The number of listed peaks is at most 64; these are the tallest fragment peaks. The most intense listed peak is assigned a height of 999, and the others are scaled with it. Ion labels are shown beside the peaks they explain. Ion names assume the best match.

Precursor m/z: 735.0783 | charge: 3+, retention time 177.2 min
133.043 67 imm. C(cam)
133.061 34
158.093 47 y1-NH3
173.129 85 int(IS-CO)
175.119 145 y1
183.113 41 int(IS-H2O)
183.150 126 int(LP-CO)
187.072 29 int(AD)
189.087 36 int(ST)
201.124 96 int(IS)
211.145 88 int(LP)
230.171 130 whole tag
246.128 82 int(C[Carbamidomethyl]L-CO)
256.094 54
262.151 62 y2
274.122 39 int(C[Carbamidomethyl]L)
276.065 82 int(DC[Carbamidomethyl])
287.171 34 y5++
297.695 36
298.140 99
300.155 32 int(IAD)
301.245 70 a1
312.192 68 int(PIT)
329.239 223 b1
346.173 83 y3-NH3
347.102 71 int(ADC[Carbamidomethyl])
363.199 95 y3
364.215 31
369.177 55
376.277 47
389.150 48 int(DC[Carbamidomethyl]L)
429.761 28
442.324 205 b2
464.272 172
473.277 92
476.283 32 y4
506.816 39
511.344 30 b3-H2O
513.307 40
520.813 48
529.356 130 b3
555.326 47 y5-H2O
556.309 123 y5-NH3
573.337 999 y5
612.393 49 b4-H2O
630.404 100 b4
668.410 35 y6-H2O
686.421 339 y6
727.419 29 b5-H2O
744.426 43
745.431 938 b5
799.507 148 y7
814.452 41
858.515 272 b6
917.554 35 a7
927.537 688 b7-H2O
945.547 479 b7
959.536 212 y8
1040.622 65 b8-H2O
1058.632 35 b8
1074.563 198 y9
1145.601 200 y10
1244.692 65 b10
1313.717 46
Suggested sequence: [TMT6plex]-VISTDLSIADC[Carbamidomethyl]LLPITSR
Match probability: 99%
Next best: -
Monoisotopic mass: 2202.2133 Da
Mass error: -0.1 ppm
Bonds covered: 17 of 17
Species: Homo sapiens
Measured neutral mass: 2202.213 Da
Order taken from the database: none

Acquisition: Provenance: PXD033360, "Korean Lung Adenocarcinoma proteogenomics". This one is from Homo sapiens. Sample conditions: material: lung tissue; clinical group: never-smoker lung adenocarcinoma without EGFR or ALK alteration; extract: tryptic peptides, high-pH reversed-phase fraction, global proteome; fraction: 13. Protease: trypsin. The instrument was Q Exactive, and the fragmentation method was HCD.